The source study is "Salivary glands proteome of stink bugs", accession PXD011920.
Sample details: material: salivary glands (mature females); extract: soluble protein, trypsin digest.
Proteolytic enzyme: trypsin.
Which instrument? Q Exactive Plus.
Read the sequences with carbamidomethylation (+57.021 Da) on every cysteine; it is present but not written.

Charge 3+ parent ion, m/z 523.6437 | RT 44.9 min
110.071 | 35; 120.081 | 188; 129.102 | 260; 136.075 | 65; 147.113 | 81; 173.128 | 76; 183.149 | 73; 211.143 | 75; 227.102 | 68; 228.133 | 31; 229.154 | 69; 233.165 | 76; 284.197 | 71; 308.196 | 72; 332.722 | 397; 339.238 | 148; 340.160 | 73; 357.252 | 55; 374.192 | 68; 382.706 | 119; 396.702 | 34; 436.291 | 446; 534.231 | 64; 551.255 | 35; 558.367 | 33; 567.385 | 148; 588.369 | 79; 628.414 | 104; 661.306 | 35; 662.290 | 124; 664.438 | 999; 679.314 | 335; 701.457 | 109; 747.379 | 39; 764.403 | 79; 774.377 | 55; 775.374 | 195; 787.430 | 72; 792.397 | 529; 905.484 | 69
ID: QGHLDQLLPPLKPL
Confidence in the match: very high
Runners-up: nothing close
Formula: C73H121N19O19 | Monoisotopic mass: 1567.9086 Da | Error: +0.4 ppm | Explained intensity: 72% | Specificity: one end was not made by the enzyme
Marked peaks:
110.071 → immonium H
211.143 → y2-H2O
229.154 → y2
284.197 → y5++
308.196 → internal-LPP
332.722 → y6++
339.238 → y3-H2O
340.160 → b6++
357.252 → y3
396.702 → b7++
436.291 → internal-PPLK
534.231 → b5-NH3
551.255 → b5
567.385 → y5
661.306 → b6-H2O
662.290 → b6-NH3
664.438 → y6
679.314 → b6
764.403 → a7
775.374 → b7-NH3
792.397 → b7
905.484 → b8